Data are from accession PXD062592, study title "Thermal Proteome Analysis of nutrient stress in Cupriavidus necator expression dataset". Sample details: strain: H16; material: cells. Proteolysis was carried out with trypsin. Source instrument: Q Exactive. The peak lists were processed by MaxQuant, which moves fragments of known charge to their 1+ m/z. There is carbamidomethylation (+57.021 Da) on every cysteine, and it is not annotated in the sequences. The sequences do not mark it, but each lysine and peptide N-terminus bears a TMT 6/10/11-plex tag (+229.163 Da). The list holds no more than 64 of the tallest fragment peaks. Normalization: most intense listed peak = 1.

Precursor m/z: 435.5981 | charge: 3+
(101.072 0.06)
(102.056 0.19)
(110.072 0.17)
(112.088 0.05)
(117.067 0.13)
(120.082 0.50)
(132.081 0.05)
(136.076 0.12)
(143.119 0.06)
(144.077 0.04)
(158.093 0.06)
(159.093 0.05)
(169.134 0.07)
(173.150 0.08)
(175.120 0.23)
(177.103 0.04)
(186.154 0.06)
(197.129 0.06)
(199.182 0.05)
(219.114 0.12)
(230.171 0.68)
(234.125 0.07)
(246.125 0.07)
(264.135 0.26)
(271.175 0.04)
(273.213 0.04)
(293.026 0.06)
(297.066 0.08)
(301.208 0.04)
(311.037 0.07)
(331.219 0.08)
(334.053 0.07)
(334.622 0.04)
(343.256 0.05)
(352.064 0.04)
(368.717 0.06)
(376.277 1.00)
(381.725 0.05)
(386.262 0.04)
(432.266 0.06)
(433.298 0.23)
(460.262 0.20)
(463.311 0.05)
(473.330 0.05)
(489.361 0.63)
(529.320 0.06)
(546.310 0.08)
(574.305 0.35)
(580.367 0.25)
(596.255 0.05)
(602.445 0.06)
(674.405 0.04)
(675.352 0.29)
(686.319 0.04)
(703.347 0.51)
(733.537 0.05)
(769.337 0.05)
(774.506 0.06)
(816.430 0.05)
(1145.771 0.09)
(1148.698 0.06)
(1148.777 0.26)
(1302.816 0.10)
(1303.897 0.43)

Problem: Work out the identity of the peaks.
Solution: 376.277 y1, 489.361 y2, 602.445 y3, 331.219 b1, 460.262 b2, 574.305 b3, 703.347 b4, 816.430 b5, 686.319 b4-NH3, 432.266 a2, 546.310 a3, 675.352 a4, 102.056 E immonium, 230.171 tag ion

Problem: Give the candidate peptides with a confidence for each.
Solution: {"TENELLK": "99%"}

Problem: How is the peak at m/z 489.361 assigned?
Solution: It is y2 at m/z 489.361: the last 2 residues (LK), charge 1+.

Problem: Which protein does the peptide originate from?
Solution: DNA-directed RNA polymerase subunit alpha (rpoA, Q0K645), residues 283 to 289.

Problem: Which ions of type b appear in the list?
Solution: b1, b2, b3, b4 and b5.

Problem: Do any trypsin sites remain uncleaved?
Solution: There are none.